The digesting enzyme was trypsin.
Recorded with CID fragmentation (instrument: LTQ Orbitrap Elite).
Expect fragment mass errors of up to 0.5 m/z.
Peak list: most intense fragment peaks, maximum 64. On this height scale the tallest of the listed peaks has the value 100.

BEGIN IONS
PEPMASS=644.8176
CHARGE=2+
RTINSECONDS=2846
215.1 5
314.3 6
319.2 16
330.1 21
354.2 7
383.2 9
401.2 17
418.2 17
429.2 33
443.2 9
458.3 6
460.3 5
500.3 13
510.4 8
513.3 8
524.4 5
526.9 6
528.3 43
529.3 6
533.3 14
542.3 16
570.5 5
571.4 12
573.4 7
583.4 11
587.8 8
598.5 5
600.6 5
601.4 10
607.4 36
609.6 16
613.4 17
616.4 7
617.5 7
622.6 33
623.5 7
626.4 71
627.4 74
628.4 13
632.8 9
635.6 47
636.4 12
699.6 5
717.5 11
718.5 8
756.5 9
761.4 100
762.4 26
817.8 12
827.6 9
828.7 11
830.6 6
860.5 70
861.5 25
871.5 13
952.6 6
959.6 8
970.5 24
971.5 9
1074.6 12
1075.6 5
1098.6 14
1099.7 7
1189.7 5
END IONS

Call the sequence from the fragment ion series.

Neutral precursor mass: 1287.621 Da, from m/z 644.8176 at charge 2+.

Reading from the C-terminal end, the y series starts at water plus a proton (19.018):
y? 319.2: +300.2 = a gap (could be H + Y, or N + W, in either order)
y? 418.2: +99.0 = V
y? 533.3: +115.1 = D
y? 761.4: +228.1 = a gap (could be D + L/I, or E + V, or M + P, or N + N, in either order)
y? 860.5: +99.1 = V
y? 959.6: +99.1 = V
y? 1074.6: +115.0 = D
y? 1189.7: +115.1 = D
Gap from the last y ion to MH+: 98.9 = V

The b ions, taken from the N-terminus, build up from a proton (1.007):
b2 215.1: +214.1 = a gap (could be D + V, or L/I + T, in either order)
b3 330.1: +115.0 = D
b4 429.2: +99.1 = V
b5 528.3: +99.1 = V
b7 756.5: +228.2 = a gap (could be D + L/I, or E + V, or M + P, or N + N, in either order)
b8 871.5: +115.0 = D
b9 970.5: +99.0 = V
b10 1098.6: +128.1 = K/Q
Remaining mass between the last b ion and MH+ - H2O: 172.0 = a gap (could be A + T, or D + G, in either order)

Sequence with mass gaps: VDDVV(228.2 Da)DV(K/Q)(172.0 Da).

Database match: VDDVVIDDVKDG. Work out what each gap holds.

The gap of 228.2 is ID, calculated 228.111.
The gap of 172.0 is DG, calculated 172.048.
Calculated mass 1287.619 Da; observed 1287.621 Da.

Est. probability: 99%
What each peak is:
319.2 y3 +KDG
418.2 y4 +V
533.3 y5 +D
761.4 y7 +ID
860.5 y8 +V
959.6 y9 +V
1074.6 y10 +D
1189.7 y11 +D
215.1 b2 +VD
330.1 b3 +D
429.2 b4 +V
528.3 b5 +V
756.5 b7 +ID
871.5 b8 +D
970.5 b9 +V
1098.6 b10 +K
607.4 b11(2+) +D
510.4 b5-18
952.6 b9-18
500.3 a5
613.4 a6
401.2 a4 or y4-17
635.6 p-18(2+)
529.3 b5 isotope
762.4 y7 isotope
861.5 y8 isotope
971.5 b9 isotope
1075.6 y10 isotope
1099.7 b10 isotope